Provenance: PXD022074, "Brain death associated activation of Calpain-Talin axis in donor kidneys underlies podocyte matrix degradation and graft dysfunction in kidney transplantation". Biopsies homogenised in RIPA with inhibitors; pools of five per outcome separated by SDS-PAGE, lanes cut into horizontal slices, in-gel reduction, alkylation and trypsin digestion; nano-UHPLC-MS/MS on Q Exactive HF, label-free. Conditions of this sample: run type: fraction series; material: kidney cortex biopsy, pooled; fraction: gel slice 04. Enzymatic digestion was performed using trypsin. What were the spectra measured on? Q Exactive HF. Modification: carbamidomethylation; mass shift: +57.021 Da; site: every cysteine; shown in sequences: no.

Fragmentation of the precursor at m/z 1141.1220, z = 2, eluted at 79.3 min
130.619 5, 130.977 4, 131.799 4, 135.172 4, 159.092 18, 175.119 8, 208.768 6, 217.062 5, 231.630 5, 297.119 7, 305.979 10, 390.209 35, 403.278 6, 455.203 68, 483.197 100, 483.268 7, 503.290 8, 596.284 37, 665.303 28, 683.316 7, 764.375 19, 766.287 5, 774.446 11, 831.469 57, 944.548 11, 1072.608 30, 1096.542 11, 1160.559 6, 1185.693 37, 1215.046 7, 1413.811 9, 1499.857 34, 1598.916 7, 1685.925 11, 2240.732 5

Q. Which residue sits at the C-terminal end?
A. The residue is arginine (R).

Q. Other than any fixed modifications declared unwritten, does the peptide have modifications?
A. Yes. To report: cyclisation to pyroglutamate on the N-terminus.

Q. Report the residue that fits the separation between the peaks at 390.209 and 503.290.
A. Observed difference: 113.081. Matching residue: leucine or isoleucine (L/I). Residue mass: 113.084.

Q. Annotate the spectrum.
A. 175.119 is y1; 390.209 is y4; 503.290 is y5; 774.446 is y8; 831.469 is y9; 944.548 is y10; 1072.608 is y11; 1185.693 is y12; 1499.857 is y15; 1598.916 is y16; 297.119 is b3; 483.197 is b4; 596.284 is b5; 683.316 is b6; 1096.542 is b10; 665.303 is b6-H2O; 764.375 is b7-H2O; 455.203 is a4; 159.092 is immonium W

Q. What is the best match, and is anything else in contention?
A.
#1 (-17.03)-QANWLSVSNIIQLGGTIIGSAR: 99%

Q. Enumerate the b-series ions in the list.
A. b3, b4, b5, b6 and b10.

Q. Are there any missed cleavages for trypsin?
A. Missed sites: 0.

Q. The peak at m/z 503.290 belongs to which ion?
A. m/z 503.290 is identified as y5, representing the last 5 residues (IGSAR), charge 1+.